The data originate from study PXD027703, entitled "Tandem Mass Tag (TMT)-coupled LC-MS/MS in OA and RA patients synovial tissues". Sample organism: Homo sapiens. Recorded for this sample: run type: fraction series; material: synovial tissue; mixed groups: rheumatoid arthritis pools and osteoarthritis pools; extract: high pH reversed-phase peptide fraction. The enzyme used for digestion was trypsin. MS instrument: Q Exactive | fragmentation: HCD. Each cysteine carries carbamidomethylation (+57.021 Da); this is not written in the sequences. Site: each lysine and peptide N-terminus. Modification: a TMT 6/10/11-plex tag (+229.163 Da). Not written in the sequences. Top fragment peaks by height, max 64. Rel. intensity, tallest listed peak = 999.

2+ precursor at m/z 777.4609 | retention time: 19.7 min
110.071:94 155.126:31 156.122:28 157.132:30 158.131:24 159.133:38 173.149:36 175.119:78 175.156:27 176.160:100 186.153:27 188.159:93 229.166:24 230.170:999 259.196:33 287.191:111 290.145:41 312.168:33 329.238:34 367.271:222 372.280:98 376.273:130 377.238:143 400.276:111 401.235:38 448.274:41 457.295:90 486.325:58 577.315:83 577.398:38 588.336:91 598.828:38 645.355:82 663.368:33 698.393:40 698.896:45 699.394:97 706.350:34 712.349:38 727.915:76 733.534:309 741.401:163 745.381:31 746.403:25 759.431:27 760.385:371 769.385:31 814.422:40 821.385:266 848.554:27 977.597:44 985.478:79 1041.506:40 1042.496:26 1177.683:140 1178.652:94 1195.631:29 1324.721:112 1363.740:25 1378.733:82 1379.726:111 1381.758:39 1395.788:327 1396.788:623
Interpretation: FAEEDKK
Assignment confidence: 99%
Explained intensity: 35%
Cleavages seen: 6 of 6
Source protein: Endoplasmic reticulum chaperone BiP (HSPA5, P11021)
Order taken from the database: none
Annotated peaks:
110.071 94 n/a
155.126 31 n/a
156.122 28 n/a
157.132 30 n/a
158.131 24 n/a
159.133 38 n/a
173.149 36 n/a
175.119 78 n/a
175.156 27 n/a
176.160 100 n/a
186.153 27 n/a
188.159 93 n/a
229.166 24 n/a
230.170 999 intact tag
259.196 33 n/a
287.191 111 n/a
290.145 41 n/a
312.168 33 n/a
329.238 34 n/a
367.271 222 n/a
372.280 98 n/a
376.273 130 y1
377.238 143 b1
400.276 111 n/a
401.235 38 n/a
448.274 41 b2
457.295 90 n/a
486.325 58 n/a
577.315 83 b3
577.398 38 n/a
588.336 91 n/a
598.828 38 n/a
645.355 82 n/a
663.368 33 n/a
698.393 40 n/a
698.896 45 n/a
699.394 97 n/a
706.350 34 b4
712.349 38 n/a
727.915 76 n/a
733.534 309 y2
741.401 163 n/a
745.381 31 n/a
746.403 25 n/a
759.431 27 n/a
760.385 371 n/a
769.385 31 n/a
814.422 40 n/a
821.385 266 b5
848.554 27 y3
977.597 44 y4
985.478 79 n/a
1041.506 40 n/a
1042.496 26 n/a
1177.683 140 y6
1178.652 94 b6
1195.631 29 n/a
1324.721 112 n/a
1363.740 25 n/a
1378.733 82 n/a
1379.726 111 n/a
1381.758 39 n/a
1395.788 327 n/a
1396.788 623 n/a